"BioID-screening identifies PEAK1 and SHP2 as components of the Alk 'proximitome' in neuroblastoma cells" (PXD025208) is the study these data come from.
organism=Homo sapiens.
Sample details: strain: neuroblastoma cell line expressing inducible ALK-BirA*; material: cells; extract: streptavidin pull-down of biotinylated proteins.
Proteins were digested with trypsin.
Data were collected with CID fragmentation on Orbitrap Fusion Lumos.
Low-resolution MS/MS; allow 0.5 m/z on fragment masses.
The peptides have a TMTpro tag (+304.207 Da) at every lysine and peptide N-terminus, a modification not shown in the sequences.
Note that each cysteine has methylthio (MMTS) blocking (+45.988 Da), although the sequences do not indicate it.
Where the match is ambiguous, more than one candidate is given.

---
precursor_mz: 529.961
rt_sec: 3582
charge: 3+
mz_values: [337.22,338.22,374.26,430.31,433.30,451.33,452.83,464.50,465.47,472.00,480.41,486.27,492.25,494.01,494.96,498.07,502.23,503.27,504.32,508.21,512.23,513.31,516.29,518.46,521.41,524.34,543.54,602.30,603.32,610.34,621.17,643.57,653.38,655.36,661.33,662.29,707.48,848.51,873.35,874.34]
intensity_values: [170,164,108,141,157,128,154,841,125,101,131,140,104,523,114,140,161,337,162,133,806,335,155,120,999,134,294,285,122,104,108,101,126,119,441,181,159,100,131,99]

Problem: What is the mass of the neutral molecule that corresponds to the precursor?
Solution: Using (m/z − 1.00728) × 3, the mass is 1586.861 Da.

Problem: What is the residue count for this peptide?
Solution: The peptide has 11 residues.

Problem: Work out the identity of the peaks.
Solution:
374.26: y3
433.30: b1
464.50: y8++
494.01: b6++
503.27: y4
543.54: b7++
602.30: y5
603.32: y5 isotope
643.57: b9++
661.33: b3
662.29: b3 isotope
707.48: b10++
873.35: b5

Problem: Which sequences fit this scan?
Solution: QLDPDLVEAQR
Probability correct: 99%